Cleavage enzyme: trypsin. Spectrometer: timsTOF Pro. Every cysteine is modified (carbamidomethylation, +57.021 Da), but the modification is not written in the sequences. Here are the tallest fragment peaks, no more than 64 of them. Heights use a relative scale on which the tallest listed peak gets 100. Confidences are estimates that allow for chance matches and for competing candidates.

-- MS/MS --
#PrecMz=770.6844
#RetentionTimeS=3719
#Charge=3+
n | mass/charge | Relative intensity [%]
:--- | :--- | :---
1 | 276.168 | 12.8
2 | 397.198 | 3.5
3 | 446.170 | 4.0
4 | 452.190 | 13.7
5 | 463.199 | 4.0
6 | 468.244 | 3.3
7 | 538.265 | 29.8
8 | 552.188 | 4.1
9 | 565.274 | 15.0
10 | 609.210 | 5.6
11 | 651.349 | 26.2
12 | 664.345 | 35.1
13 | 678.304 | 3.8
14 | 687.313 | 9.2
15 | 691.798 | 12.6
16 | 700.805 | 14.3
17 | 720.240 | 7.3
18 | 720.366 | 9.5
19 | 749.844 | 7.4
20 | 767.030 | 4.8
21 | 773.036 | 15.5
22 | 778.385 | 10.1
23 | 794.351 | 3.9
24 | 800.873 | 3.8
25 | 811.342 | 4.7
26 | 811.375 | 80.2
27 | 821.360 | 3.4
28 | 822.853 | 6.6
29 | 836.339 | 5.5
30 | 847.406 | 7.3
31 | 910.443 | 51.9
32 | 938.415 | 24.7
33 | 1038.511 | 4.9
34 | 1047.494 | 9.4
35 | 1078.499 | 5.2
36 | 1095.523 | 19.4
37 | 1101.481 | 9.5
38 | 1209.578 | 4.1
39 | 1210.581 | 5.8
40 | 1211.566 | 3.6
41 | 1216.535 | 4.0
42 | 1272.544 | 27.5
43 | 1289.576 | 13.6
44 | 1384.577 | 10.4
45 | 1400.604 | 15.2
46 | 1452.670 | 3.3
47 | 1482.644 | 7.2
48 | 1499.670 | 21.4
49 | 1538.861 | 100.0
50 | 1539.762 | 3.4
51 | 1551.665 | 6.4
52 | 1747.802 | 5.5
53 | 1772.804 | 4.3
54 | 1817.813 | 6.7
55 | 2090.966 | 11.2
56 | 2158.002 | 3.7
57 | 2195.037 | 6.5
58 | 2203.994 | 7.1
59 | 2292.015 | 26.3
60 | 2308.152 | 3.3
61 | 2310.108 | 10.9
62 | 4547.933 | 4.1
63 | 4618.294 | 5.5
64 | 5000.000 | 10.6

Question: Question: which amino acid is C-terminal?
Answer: Arginine (R).

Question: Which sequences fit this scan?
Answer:
* DAHQLVGGCYNGQVCIFDTR, firm, 99%

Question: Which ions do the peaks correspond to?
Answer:
276.168: y2
452.190: b4
538.265: y4
565.274: b5
651.349: y5
664.345: b6
678.304: y11-NH3++
691.798: b13-H2O++
700.805: b13++
778.385: b8
794.351: y6-NH3
811.375: y6
821.360: b15-H2O++
910.443: y7
938.415: b9
1038.511: y8
1078.499: y9-NH3
1095.523: y9
1101.481: b10
1209.578: y10
1210.581: y10 isotope
1272.544: b12
1400.604: b13
1482.644: b14-NH3
1499.670: b14
1772.804: b16
2195.037: y19